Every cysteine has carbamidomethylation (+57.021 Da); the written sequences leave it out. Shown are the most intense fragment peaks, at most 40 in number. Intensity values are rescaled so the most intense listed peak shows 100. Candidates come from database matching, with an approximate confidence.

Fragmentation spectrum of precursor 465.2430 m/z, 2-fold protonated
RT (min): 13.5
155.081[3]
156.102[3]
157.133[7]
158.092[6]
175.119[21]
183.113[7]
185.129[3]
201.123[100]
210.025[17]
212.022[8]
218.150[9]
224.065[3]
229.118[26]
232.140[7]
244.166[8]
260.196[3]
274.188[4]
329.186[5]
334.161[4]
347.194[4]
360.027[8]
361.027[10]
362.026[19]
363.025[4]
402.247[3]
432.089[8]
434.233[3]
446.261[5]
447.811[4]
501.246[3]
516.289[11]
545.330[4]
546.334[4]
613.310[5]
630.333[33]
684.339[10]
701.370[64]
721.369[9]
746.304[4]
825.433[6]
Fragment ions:
  175.119 y1
  274.188 y2
  402.247 y3
  516.289 y4
  630.333 y5
  701.370 y6
  229.118 b2
  158.092 y1-17
  613.310 y5-17
  684.339 y6-17
  201.123 a2
  157.133 int(LA-28)
  185.129 int(LA)
Peptide call: DLANNQVR
Estimated probability: 99%
Modifications: none | Elemental formula: C37H64N14O14 | Calculated monoisotopic mass: 928.4726 Da | Cleavages seen: 6 of 7 | Order not shown by the fragments: D1-L2

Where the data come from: The sample was prepared from Nicotiana benthamiana. Experimental condition: material: leaf; treatment: biotin labelling; time: 30 min; extract: streptavidin enrichment of biotinylated proteins. The proteins were cleaved with trypsin. Fragmentation by HCD; spectra measured on Q Exactive.